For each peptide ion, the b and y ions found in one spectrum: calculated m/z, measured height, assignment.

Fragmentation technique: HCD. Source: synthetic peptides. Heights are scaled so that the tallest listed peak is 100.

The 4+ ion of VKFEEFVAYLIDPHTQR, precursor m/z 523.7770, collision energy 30
271.146	17	y(4)++
319.672	83	y(5)++
377.186	29	y(6)++
404.225	22	y(3)
433.728	57	y(7)++
490.270	58	y(8)++
571.801	45	y(9)++
607.320	49	y(10)++
638.337	100	y(5)
753.364	43	y(6)
780.393	69	b(6)
866.448	34	y(7)
879.461	23	b(7)
950.498	21	b(8)
1113.562	15	b(9)

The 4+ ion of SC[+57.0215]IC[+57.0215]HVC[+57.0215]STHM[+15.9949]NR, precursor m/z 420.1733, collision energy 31
175.119	15	y(1)
248.070	79	b(2)
287.132	22	y(4)++
289.162	23	y(2)
329.625	2	b(5)++
337.656	7	y(5)++
361.154	5	b(3)
379.160	4	b(6)++
381.172	12	y(6)++
386.503	47	y(9)+++
436.197	47	y(3)
439.846	100	y(10)+++
461.187	54	y(7)++
477.541	59	y(11)+++
510.721	51	y(8)++
530.885	34	y(12)+++
573.256	34	y(4)
579.251	93	y(9)++
658.244	6	b(5)
659.266	74	y(10)++
674.304	13	y(5)
715.808	2	y(11)++
757.312	4	b(6)
761.336	21	y(6)
921.367	37	y(7)
1020.435	16	y(8)

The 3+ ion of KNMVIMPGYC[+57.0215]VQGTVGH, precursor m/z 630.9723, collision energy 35
156.077	100	y(1)
207.111	1	y(4)++
213.098	81	y(2)
243.145	6	b(2)
299.651	3	y(6)++
312.167	25	y(3)
374.186	10	b(3)
413.214	12	y(4)
429.200	2	y(8)++
470.236	52	y(5)
473.254	17	b(4)
586.338	43	b(5)
587.769	22	y(11)++
598.294	18	y(6)
653.289	3	y(12)++
697.363	30	y(7)
717.379	49	b(6)
790.375	2	b(14)++
857.393	18	y(8)
871.453	26	b(8)
1020.457	4	y(9)
1034.516	12	b(9)
1077.478	8	y(10)
1174.531	6	y(11)
1194.547	4	b(10)

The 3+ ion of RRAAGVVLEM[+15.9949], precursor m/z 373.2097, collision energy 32
157.108	1	b(2)++
166.053	40	y(1)
192.627	1	b(3)++
228.146	1	b(4)++
256.656	8	b(5)++
295.096	1	y(2)
306.190	36	b(6)++
313.210	1	b(2)
355.725	100	b(7)++
384.247	1	b(3)
408.180	1	y(3)
412.267	43	b(8)++
455.284	1	b(4)
476.788	21	b(9)++
512.305	2	b(5)
611.374	16	b(6)
710.442	18	b(7)
823.526	2	b(8)

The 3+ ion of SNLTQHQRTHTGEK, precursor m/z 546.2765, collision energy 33
147.113	21	y(1)
202.082	75	b(2)
315.166	10	b(3)
333.177	8	y(3)
416.214	3	b(4)
434.225	10	y(4)
478.749	16	y(8)++
547.279	35	y(9)++
571.283	4	y(5)
602.302	14	b(10)++
611.308	28	y(10)++
652.826	20	b(11)++
661.832	100	y(11)++
672.331	4	y(6)
681.331	3	b(6)
681.337	3	b(12)++
718.374	83	y(12)++
745.858	10	b(13)++
775.395	13	y(13)++
828.432	3	y(7)

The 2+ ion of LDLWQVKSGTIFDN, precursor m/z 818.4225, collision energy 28
133.061	59	y(1)
229.118	40	b(2)
248.088	100	y(2)
342.202	73	b(3)
395.156	97	y(3)
508.240	13	y(4)
514.282	1	b(9)++
528.282	46	b(4)
554.785	1	y(10)++
564.806	7	b(10)++
609.288	3	y(5)
621.348	3	b(11)++
647.825	13	y(11)++
656.340	40	b(5)
666.309	3	y(6)
694.882	3	b(12)++
704.367	6	y(12)++
752.396	14	b(13)++
753.341	15	y(7)
755.409	54	b(6)
881.436	78	y(8)
883.504	6	b(7)
970.536	8	b(8)
980.505	64	y(9)
1027.557	4	b(9)
1108.563	44	y(10)
1128.605	20	b(10)
1241.689	27	b(11)
1294.643	23	y(11)
1388.757	12	b(12)
1407.727	3	y(12)
1503.784	8	b(13)
1522.754	2	y(13)

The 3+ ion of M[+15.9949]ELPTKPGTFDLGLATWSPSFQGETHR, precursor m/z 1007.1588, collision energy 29
175.119	9	y(1)
277.085	33	b(2)
390.169	57	b(3)
413.226	9	y(3)
529.754	36	y(9)++
573.270	23	y(10)++
599.290	12	y(5)
666.310	9	y(11)++
702.347	19	b(13)++
716.365	11	b(6)
716.834	8	y(12)++
727.348	13	y(6)
758.889	10	b(14)++
794.408	5	b(15)++
808.894	7	y(14)++
844.932	7	b(16)++
874.417	7	y(7)
961.449	6	y(8)
1058.501	100	y(9)
1145.533	61	y(10)
1315.654	9	y(24)++
1331.613	28	y(11)
1432.660	19	y(12)
1503.698	10	y(13)
1688.856	6	b(16)

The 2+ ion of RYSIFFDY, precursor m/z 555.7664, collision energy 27
182.081	61	y(1)
297.108	49	y(2)
320.172	1	b(2)
334.182	2	b(5)++
407.204	2	b(3)
407.716	1	b(6)++
444.177	7	y(3)
465.229	1	b(7)++
520.288	33	b(4)
591.245	2	y(4)
667.356	80	b(5)
814.425	65	b(6)
929.452	100	b(7)

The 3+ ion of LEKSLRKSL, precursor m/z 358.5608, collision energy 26
132.102	3	y(1)
219.134	4	y(2)
243.134	7	b(2)
308.711	1	y(5)++
347.229	2	y(3)
352.227	6	y(6)++
364.227	1	b(6)++
371.229	1	b(3)
416.274	46	y(7)++
428.274	3	b(7)++
471.790	57	b(8)++
480.795	100	y(8)++
503.330	3	y(4)
616.414	4	y(5)
703.446	23	y(6)
727.446	1	b(6)
831.541	1	y(7)

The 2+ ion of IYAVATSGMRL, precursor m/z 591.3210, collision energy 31
132.102	4	y(1)
277.155	53	b(2)
288.203	4	y(2)
348.192	39	b(3)
447.260	4	b(4)
476.265	9	y(4)
563.297	18	y(5)
664.345	36	y(6)
735.382	78	y(7)
834.450	40	y(8)
905.487	100	y(9)
1068.551	19	y(10)